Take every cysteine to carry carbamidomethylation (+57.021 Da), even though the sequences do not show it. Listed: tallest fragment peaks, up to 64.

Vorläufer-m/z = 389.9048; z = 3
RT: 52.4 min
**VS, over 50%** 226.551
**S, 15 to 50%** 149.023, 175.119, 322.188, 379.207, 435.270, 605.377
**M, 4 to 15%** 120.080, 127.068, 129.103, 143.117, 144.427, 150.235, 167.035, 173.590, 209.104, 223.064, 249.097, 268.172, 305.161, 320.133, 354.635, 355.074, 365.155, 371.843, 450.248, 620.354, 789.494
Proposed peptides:
1) LQHAIGILFR 99%
Mods: none; Elemental formula: C55H90N16O12; Mass error: +0.1 ppm; Bonds covered: 7 of 9; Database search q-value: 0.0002; From protein: Aspartate--tRNA ligase, cytoplasmic (FOMPIDRAFT_1014148, S8EJ70); Location: 243-252
Fragment annotation: 120.080 immonium F, 175.119 y1, 209.104 int HA, 305.161 y2-NH3, 322.188 y2, 379.207 b3, 435.270 y3, 450.248 b4, 605.377 y5, 620.354 b6, 789.494 y7

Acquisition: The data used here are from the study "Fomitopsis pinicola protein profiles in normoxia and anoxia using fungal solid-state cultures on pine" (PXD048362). Species: Fomitopsis pinicola. Protease: trypsin. Mass spectrometer used: Orbitrap Exploris 480.